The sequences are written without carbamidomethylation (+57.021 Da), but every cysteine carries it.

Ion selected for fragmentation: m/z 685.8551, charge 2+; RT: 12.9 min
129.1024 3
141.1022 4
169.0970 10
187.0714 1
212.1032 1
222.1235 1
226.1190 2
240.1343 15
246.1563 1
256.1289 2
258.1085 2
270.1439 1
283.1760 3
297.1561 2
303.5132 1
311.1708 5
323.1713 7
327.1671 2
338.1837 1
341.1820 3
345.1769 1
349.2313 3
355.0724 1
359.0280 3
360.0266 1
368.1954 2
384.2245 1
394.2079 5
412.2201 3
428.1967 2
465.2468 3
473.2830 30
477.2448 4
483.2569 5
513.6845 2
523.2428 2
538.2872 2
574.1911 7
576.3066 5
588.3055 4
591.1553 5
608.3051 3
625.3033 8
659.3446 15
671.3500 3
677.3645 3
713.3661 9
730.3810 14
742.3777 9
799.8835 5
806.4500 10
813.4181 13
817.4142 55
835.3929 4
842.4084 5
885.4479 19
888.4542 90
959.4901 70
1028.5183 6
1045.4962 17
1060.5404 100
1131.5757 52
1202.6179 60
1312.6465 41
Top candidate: APAATAASAADGAVAR
Posterior probability: 0.99
Elemental formula: C56H95N19O21 | Precursor error: +0.5 ppm | Explained intensity: 72% | Observed mass: 1369.696 Da
Peak annotations: 141.1022 -> a2, 169.0970 -> b2, 187.0714 -> AD internal, 222.1235 -> b3-H2O, 240.1343 -> b3, 246.1563 -> y2, 258.1085 -> AAD internal, 283.1760 -> a4, 311.1708 -> b4, 341.1820 -> PAAT internal, 384.2245 -> a5, 394.2079 -> b5-H2O, 412.2201 -> b5, 465.2468 -> b6-H2O, 473.2830 -> y5, 483.2569 -> b6, 588.3055 -> y6, 659.3446 -> y7, 730.3810 -> y8, 817.4142 -> y9, 888.4542 -> y10, 959.4901 -> y11, 1060.5404 -> y12, 1131.5757 -> y13, 1202.6179 -> y14

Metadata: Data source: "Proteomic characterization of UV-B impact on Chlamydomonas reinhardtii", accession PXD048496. The sample was obtained from Chlamydomonas reinhardtii. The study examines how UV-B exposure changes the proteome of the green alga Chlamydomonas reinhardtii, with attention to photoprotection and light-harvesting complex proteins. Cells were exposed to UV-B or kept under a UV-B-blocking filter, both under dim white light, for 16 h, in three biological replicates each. The sample: material: cells, membrane-enriched pellet; treatment: control (UV-B blocked); time: 16 h; medium: High Salt Medium. Protease: trypsin. Data were collected on Q Exactive HF.